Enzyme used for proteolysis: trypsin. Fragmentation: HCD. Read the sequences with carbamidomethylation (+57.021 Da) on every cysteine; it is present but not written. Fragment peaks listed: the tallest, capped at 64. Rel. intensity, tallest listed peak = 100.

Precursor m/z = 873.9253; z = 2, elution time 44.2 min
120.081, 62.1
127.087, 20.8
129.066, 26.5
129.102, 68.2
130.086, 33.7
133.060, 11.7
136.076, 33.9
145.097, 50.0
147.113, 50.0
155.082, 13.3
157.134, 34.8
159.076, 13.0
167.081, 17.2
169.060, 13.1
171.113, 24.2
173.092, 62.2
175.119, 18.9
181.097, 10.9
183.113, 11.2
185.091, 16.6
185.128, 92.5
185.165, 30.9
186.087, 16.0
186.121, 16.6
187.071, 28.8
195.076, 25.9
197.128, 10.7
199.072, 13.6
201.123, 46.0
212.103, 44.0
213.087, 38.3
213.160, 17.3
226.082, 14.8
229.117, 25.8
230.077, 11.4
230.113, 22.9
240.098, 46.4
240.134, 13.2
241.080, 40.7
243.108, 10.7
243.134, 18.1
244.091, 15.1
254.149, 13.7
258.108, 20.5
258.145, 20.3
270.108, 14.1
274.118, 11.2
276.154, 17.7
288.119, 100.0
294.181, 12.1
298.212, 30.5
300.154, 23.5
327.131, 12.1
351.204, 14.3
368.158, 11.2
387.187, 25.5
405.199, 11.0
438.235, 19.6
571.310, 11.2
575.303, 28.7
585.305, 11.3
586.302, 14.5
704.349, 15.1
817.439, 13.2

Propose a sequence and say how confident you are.
TADLGQGASELEGLEEK
Conf.: very strong, 99%

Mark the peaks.
147.11 -> y1, 276.15 -> y2, 405.20 -> y3, 575.30 -> y5, 704.35 -> y6, 173.09 -> b2, 288.12 -> b3, 129.10 -> y1-18, 130.09 -> y1-17, 258.15 -> y2-18, 387.19 -> y3-18, 155.08 -> b2-18, 270.11 -> b3-18, 145.10 -> a2, 243.11 -> internal-GQG, 300.15 -> internal-ADL

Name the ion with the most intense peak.
m/z 288.119: b3, the first 3 residues (TAD), charge 1+.

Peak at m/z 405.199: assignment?
The identity of the m/z 405.199 peak is y3: the last 3 residues (EEK), charge 1+.

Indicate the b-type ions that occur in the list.
b2 and b3.